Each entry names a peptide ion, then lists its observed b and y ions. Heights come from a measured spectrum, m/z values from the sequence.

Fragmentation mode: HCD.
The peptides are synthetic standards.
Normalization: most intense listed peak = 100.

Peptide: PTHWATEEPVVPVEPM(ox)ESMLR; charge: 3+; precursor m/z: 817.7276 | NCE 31
175.119 <20> y1
336.167 <7> b3
412.190 <5> b7(2+)
440.207 <31> y7(2+)
476.712 <20> b8(2+)
525.238 <97> b9(2+)
574.772 <18> b10(2+)
593.283 <20> b5
602.789 <47> y10(2+)
624.306 <5> b11(2+)
652.323 <15> y11(2+)
694.331 <19> b6
782.354 <7> y6
786.888 <5> b14(2+)
823.373 <18> b7
879.406 <100> y7
952.416 <87> b8
1008.449 <37> y8
1049.469 <7> b9
1107.517 <16> y9
1148.537 <51> b10
1204.570 <89> y10
1247.605 <37> b11

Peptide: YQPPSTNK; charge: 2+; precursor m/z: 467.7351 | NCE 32
147.113 <1> y1
261.156 <1> y2
273.648 <2> y5(2+)
292.129 <21> b2
322.174 <17> y6(2+)
362.203 <1> y3
389.182 <1> b3
449.235 <3> y4
546.288 <13> y5
643.341 <100> y6

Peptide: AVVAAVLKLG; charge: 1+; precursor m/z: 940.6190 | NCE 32
171.113 <8> b2
270.181 <19> b3
317.218 <13> y3
341.218 <34> b4
412.255 <100> b5
430.302 <7> y4
511.324 <44> b6
529.371 <2> y5
600.408 <2> y6
624.408 <9> b7
671.445 <2> y7
752.503 <2> b8
770.513 <1> y8
865.587 <22> b9

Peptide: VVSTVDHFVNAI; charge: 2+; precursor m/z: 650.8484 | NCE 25
132.102 <14> y1
199.144 <61> b2
203.139 <23> y2
286.176 <7> b3
317.182 <12> y3
387.224 <3> b4
492.761 <6> b9(2+)
549.783 <22> b10(2+)
585.301 <19> b11(2+)
738.378 <3> b7
815.405 <11> y7
885.446 <17> b8
914.473 <7> y8
984.515 <39> b9
1015.521 <9> y9
1098.558 <34> b10
1102.553 <100> y10
1169.595 <28> b11
1201.621 <5> y11

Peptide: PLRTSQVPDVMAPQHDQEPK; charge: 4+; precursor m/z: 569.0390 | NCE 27
147.113 <7> y1
211.144 <4> b2
244.166 <13> y2
342.195 <46> b6(2+)
391.730 <27> b7(2+)
440.256 <3> b8(2+)
489.736 <11> y8(2+)
497.769 <6> b9(2+)
497.901 <78> y13(3+)
501.267 <3> y4
525.254 <8> y9(2+)
530.924 <3> y14(3+)
547.304 <3> b10(2+)
590.774 <11> y10(2+)
612.824 <3> b11(2+)
616.294 <4> y5
640.309 <12> y11(2+)
677.330 <9> b18(3+)
683.383 <52> b6
688.337 <3> y18(3+)
697.822 <13> y12(2+)
746.348 <100> y13(2+)
753.353 <4> y6
760.898 <3> b14(2+)
782.452 <34> b7
795.883 <4> y14(2+)
978.464 <14> y8
1049.501 <5> y9
1180.542 <3> y10

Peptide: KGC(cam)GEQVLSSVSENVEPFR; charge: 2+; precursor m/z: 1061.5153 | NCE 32
175.119 <31> y1
346.154 <19> b3
419.240 <100> y3
532.218 <25> b5
548.283 <21> y4
660.277 <15> b6
759.345 <38> b7
761.394 <33> y6
872.429 <29> b8
959.461 <14> b9
977.469 <40> y8
1076.537 <24> y9
1145.562 <10> b11
1163.569 <43> y10
1250.601 <95> y11
1363.685 <75> y12
1462.754 <25> y13
1590.812 <8> y14

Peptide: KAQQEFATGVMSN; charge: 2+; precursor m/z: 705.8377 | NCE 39
133.061 <100> y1
200.139 <7> b2
220.093 <80> y2
328.198 <6> b3
351.133 <12> y3
585.299 <17> b5
732.367 <15> b6
803.405 <14> b7
904.452 <5> b8
961.474 <24> b9
1060.542 <13> b10

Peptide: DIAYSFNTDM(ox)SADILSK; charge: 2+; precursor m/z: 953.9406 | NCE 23
147.113 <9> y1
229.118 <25> b2
234.145 <40> y2
300.155 <87> b3
347.229 <43> y3
460.313 <15> y4
463.219 <29> b4
550.251 <17> b5
575.340 <13> y5
605.785 <3> y11(2+)
646.377 <2> y6
679.319 <15> y12(2+)
697.319 <8> b6
722.835 <12> y13(2+)
733.409 <12> y7
804.367 <74> y14(2+)
811.362 <8> b7
839.885 <60> y15(2+)
880.444 <13> y8
912.410 <9> b8
995.471 <27> y9
1027.437 <3> b9
1096.519 <34> y10
1174.472 <4> b10
1210.562 <67> y11
1357.630 <54> y12
1444.662 <100> y13
1560.652 <12> b14
1607.726 <16> y14
1673.736 <9> b15
1678.763 <7> y15

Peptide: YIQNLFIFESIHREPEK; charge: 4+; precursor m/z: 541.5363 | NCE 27
147.113 <9> y1
277.155 <6> b2
373.208 <3> y3
405.213 <5> b3
424.551 <7> y10(3+)
462.245 <5> y11(3+)
498.267 <7> y8(2+)
519.256 <13> b4
562.788 <18> y9(2+)
629.997 <6> b15(3+)
632.340 <25> b5
636.323 <100> y10(2+)
658.352 <4> y5
692.865 <71> y11(2+)
766.399 <25> y12(2+)
779.409 <14> b6
822.941 <2> y13(2+)